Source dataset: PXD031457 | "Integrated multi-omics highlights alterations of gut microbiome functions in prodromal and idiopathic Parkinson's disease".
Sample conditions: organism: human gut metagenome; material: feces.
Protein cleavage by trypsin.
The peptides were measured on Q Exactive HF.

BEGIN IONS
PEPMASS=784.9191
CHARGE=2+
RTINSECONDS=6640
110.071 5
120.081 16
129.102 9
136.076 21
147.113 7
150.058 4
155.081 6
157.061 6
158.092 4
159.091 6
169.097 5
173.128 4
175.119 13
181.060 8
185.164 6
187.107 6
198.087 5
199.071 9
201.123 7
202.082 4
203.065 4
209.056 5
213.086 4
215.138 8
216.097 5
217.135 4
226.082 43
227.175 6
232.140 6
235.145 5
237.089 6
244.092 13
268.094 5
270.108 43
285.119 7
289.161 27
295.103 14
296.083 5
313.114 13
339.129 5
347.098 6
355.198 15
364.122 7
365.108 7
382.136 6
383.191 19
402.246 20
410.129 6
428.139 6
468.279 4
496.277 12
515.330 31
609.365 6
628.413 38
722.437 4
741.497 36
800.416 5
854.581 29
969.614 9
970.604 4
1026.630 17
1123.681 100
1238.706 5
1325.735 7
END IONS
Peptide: ENSDPGDIIILLGGR (very high, 99%)
Modifications: none | Molecular formula: C67H113N19O24 | Intensity explained: 67%
Peak assignments: int(PG) at 155.081, y1-NH3 at 158.092, y1 at 175.119, int(NS) at 202.082, int(SD) at 203.065, int(DP) at 213.086, a2 at 216.097, b2-H2O at 226.082, int(II) at 227.175, y2 at 232.140, b2 at 244.092, int(DPG) at 270.108, y3 at 289.161, b3-H2O at 313.114, int(PGDI) at 383.191, y4 at 402.246, b4-H2O at 428.139, int(PGDII) at 496.277, y5 at 515.330, y6 at 628.413, y7 at 741.497, y8 at 854.581, y9 at 969.614, y10 at 1026.630, y11 at 1123.681, y12 at 1238.706, y13 at 1325.735